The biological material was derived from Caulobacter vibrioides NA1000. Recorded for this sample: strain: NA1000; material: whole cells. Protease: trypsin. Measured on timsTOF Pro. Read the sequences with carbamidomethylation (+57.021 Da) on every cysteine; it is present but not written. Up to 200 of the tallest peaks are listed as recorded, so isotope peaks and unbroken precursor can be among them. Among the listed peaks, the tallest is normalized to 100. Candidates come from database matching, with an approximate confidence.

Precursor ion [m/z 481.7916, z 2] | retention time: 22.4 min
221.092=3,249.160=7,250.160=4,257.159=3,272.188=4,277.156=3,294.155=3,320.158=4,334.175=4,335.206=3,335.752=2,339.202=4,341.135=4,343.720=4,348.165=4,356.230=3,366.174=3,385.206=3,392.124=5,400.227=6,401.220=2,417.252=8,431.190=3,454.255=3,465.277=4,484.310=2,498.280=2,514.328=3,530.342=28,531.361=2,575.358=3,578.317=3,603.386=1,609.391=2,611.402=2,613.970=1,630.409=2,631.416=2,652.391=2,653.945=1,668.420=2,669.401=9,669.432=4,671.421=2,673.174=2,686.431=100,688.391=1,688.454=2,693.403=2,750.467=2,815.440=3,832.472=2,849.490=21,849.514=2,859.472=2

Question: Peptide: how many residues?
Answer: It contains 8 residues.

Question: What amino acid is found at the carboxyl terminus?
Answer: Arginine, R.

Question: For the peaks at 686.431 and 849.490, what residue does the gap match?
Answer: For a gap of 163.059, the match is tyrosine (Y), with residue mass 163.063.

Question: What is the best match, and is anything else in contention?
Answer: LYGVLNKR
Match probability: 0.99

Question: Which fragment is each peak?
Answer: [(686.431, "y6"), (530.342, "y4"), (849.490, "y7"), (669.401, "y6-17"), (417.252, "y3"), (249.160, "a2"), (400.227, "y3-17"), (343.720, "y6^2"), (320.158, "internal-YGV"), (334.175, "b3"), (335.206, "y6-17^2"), (277.156, "b2"), (257.159, "y4-17^2"), (356.230, "internal-LNK"), (221.092, "internal-YG"), (832.472, "y7-17")]